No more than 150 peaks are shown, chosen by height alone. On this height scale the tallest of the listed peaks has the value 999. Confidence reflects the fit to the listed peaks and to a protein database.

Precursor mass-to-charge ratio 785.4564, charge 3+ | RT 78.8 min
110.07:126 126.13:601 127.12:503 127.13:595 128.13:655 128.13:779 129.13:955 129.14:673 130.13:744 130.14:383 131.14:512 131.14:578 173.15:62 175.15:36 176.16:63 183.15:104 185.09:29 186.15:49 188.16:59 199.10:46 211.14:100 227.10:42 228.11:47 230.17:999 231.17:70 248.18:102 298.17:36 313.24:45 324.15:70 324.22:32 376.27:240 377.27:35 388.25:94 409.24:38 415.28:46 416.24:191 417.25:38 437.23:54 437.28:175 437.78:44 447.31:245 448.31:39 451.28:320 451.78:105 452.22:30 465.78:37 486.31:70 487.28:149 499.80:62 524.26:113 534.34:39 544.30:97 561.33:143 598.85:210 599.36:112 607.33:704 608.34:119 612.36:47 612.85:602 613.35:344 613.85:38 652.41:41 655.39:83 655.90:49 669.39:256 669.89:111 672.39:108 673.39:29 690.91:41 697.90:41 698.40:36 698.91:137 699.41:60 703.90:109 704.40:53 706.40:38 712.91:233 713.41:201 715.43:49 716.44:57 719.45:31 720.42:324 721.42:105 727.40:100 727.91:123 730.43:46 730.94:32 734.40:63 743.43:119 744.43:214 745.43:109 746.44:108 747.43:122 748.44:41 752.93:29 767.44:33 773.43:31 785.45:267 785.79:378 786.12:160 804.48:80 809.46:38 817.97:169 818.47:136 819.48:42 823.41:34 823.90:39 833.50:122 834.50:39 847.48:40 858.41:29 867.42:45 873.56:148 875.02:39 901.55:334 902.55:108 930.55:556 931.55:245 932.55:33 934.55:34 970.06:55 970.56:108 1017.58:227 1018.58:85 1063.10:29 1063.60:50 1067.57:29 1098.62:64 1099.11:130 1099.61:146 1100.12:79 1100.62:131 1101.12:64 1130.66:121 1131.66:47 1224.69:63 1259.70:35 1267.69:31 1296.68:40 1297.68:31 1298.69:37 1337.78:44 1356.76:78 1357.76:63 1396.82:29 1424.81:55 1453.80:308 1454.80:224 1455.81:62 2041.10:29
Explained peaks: y1+ = 376.27 | y2+ = 447.31 | y3+ = 607.33 | y4+ = 720.42 | y5+ = 833.50 | y6+ = 930.55 | y6++ = 465.78 | y7+ = 1017.58 | y8+ = 1130.66 | y9+ = 1259.70 | y10+ = 1356.76 | y11+ = 1453.80 | y11++ = 727.40 | y13++ = 934.55 | y14++ = 970.06 | b1+ = 416.24 | b2+ = 487.28 | b3+ = 544.30 | b4+ = 901.55 | b4++ = 451.28 | b5++ = 499.80 | b7+ = 1224.69 | b7++ = 612.85 | b8+ = 1337.78 | b8++ = 669.39 | b9+ = 1424.81 | b9++ = 712.91 | b11++ = 817.97 | b9-H2O++ = 703.90 | b11-NH3++ = 809.46 | a1+ = 388.25 | a4+ = 873.56 | a9+ = 1396.82 | precursor+++ = 785.45 | int PL-CO = 183.15 | int SP = 185.09 | int PE-CO = 199.10 | int PL = 211.14 | int PE = 227.10 | int LSP = 298.17 | int PPE = 324.15 | int PLI = 324.22 | int GK[+229.1629] = 415.28 | int PPEL = 437.23 | int AGK[+229.1629] = 486.31 | int PPELS = 524.26 | cleaved tag = 230.17 | reporter = 126.13 | reporter = 127.12 | reporter = 127.13 | reporter = 128.13 | reporter = 128.13 | reporter = 129.13 | reporter = 129.14 | reporter = 130.13 | reporter = 130.14 | reporter = 131.14 | reporter = 131.14 | cleaved tag isotope = 231.17 | y1+ isotope = 377.27 | b1+ isotope = 417.25 | y2+ isotope = 448.31 | b4++ isotope = 451.78 | y3+ isotope = 608.34 | b7++ isotope = 613.35 | b7++ 2nd isotope = 613.85 | b8++ isotope = 669.89 | b9-H2O++ isotope = 704.40 | b9++ isotope = 713.41 | y4+ isotope = 721.42 | y11++ isotope = 727.91 | precursor+++ isotope = 785.79 | precursor+++ 2nd isotope = 786.12 | b11++ isotope = 818.47 | y5+ isotope = 834.50 | b4+ isotope = 902.55 | y6+ isotope = 931.55 | y6+ 2nd isotope = 932.55 | y14++ isotope = 970.56 | y7+ isotope = 1018.58 | y8+ isotope = 1131.66 | y10+ isotope = 1357.76 | y11+ isotope = 1454.80 | y11+ 2nd isotope = 1455.81
Match: [+229.1629]-WAGK[+229.1629]PPELSPLIC[+57.0215]AK[+229.1629], high
Modifications: a TMT 6/10/11-plex tag on the N-terminus, a TMT 6/10/11-plex tag on K4, carbamidomethylation on C13 and a TMT 6/10/11-plex tag on K15 | Elemental formula: C101[13C]12H183N22[15N]3O26S | Explained intensity: 81% | Bond coverage: 14 of 14 | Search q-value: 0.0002 | Measured neutral mass: 2353.347 Da | Residues the ladder does not order: none

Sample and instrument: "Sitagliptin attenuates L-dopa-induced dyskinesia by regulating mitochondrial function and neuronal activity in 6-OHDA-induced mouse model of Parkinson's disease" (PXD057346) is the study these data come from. This sample is of Mus musculus origin. The study tests whether sitagliptin, an antidiabetic drug, reduces L-dopa-induced dyskinesia in a mouse model of Parkinson's disease made by unilateral 6-OHDA lesion. Lesioned mice received L-dopa with vehicle or with sitagliptin for 11 days, and striatal proteomes were compared by TMT 11-plex labelling with high-pH fractionation. Recorded for this sample: run type: fraction series; material: striatum; mixed conditions: vehicle + L-dopa and sitagliptin + L-dopa; fraction: fraction 03. Protein digestion was performed with trypsin. Which instrument and fragmentation? Orbitrap Exploris 240 and HCD.